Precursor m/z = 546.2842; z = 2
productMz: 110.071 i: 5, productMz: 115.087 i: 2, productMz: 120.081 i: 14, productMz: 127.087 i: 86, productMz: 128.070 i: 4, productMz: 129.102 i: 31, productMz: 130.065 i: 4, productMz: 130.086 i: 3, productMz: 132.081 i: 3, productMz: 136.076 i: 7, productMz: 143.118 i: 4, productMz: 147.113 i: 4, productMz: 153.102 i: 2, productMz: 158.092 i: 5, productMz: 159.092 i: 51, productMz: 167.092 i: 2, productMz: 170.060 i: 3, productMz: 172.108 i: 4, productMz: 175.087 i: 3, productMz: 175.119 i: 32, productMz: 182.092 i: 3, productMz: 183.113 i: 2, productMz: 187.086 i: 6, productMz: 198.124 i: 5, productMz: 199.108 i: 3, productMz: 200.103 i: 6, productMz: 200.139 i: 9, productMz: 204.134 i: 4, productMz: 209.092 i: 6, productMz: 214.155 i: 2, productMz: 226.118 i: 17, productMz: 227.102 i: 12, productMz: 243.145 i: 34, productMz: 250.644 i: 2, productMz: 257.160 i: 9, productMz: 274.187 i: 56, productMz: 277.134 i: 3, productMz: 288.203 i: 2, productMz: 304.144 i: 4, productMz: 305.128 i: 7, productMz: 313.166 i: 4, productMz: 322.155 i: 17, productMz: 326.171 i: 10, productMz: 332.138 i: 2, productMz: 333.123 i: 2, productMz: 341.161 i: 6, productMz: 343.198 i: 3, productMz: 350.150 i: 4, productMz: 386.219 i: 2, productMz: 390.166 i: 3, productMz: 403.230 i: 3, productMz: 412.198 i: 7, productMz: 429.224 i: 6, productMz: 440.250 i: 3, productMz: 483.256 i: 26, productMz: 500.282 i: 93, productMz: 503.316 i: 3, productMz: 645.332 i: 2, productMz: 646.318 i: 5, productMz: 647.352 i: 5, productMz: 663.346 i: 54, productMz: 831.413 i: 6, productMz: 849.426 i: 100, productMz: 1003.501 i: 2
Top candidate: (+43.01)-AKWYPEVR
Certainty: very strong
Error: -2.0 ppm; Matched intensity: 69%; Backbone bonds with an ion: 6 of 7; Order not fixed by the main ion series: A1-K2
Marked peaks: 136.076 (Imm-Y), 158.092 (y1-NH3), 159.092 (Imm-W), 175.119 (y1), 199.108 (int. PE-CO), 209.092 (int. PE-H2O), 226.118 (b2-NH3), 227.102 (int. PE), 243.145 (b2), 250.644 (y4++), 257.160 (y2-NH3), 274.187 (y2), 322.155 (int. WY-CO), 326.171 (int. PEV), 350.150 (int. WY), 390.166 (int. YPE), 403.230 (y3), 412.198 (b3-NH3), 429.224 (b3), 483.256 (y4-NH3), 500.282 (y4), 645.332 (y5-H2O), 646.318 (y5-NH3), 663.346 (y5), 831.413 (y6-H2O), 849.426 (y6)

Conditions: Sample source (organism): Homo sapiens. Proteolysis: trypsin. The peptide ions were fragmented by HCD.